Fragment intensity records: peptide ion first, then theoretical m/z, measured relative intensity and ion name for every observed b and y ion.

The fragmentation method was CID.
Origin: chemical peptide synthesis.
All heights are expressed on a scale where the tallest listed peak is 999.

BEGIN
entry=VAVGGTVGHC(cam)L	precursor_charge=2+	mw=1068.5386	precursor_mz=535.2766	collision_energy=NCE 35
mz|rel_int|Ion
171.113|110|b2
270.181|120|b3
292.133|50|y2
327.203|90|b4
343.668|20|y6^2
372.179|20|y7^2
384.224|60|b5
389.714|20|b9^2
429.191|190|y3
450.224|999|y9^2
469.729|450|b10^2
485.272|150|b6
486.213|559|y4
584.340|100|b7
585.281|230|y5
641.362|60|b8
686.329|140|y6
743.350|280|y7
778.421|60|b9
800.372|769|y8
899.440|440|y9
938.451|40|b10
970.477|60|y10
END

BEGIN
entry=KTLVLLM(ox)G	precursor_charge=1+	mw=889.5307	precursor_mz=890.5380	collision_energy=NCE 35
mz|rel_int|Ion
336.159|40|y3
343.234|10|b3
442.302|130|b4
449.243|50|y4
548.311|60|y5
555.386|360|b5
661.395|50|y6
668.471|999|b6
762.443|60|y7
815.506|619|b7
END

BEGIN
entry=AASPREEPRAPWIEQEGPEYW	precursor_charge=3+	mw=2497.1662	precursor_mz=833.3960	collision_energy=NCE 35
mz|rel_int|Ion
368.160|80|y2
497.757|20|b9^2
533.275|30|b10^2
594.256|60|y4
651.277|110|y5
674.841|120|b12^2
731.383|280|b13^2
741.353|30|b7
780.320|50|y6
795.905|170|b14^2
859.934|230|b15^2
879.418|20|y14^2
908.378|50|y7
924.455|480|b16^2
943.939|20|y15^2
952.966|340|b17^2
1037.421|70|y8
1066.014|979|b19^2
1135.037|20|y18^2
1147.545|999|b20^2
1150.505|40|y9
1178.553|20|y19^2
END

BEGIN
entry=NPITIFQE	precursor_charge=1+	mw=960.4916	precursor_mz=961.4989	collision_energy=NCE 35
mz|rel_int|Ion
276.119|26|y2
325.187|92|b3
423.187|79|y3
426.235|158|b4
536.271|92|y4
539.319|408|b5
637.319|315|y5
686.387|986|b6
750.403|79|y6
814.446|999|b7
847.456|263|y7
END

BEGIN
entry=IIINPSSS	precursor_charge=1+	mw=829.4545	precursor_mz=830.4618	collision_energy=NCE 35
mz|rel_int|Ion
280.114|20|y3
340.259|70|b3
377.167|999|y4
454.302|519|b4
491.210|689|y5
551.355|80|b5
604.294|330|y6
638.387|240|b6
717.378|380|y7
725.419|569|b7
END

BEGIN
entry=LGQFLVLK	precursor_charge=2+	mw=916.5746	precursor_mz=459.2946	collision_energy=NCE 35
mz|rel_int|Ion
147.113|150|y1
171.113|250|b2
260.197|400|y2
299.171|310|b3
359.265|380|y3
374.242|809|y6^2
402.753|70|y7^2
446.240|100|b4
472.349|200|y4
559.324|130|b5
619.418|999|y5
658.392|280|b6
747.476|619|y6
771.476|260|b7
804.498|609|y7
END

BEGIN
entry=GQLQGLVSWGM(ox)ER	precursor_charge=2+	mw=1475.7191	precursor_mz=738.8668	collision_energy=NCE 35
mz|rel_int|Ion
299.171|50|b3
304.162|30|y2
427.230|50|b4
451.197|80|y3
484.251|20|b5
508.218|410|y4
525.755|10|y9^2
589.785|110|y10^2
597.336|130|b6
646.327|230|y11^2
694.298|400|y5
696.404|440|b7
710.356|100|y12^2
781.330|999|y6
783.436|150|b8
880.398|509|y7
969.515|220|b9
993.482|120|y8
1026.537|50|b10
1050.504|360|y9
1173.572|50|b11
1178.562|140|y10
1291.646|40|y11
1302.615|40|b12
END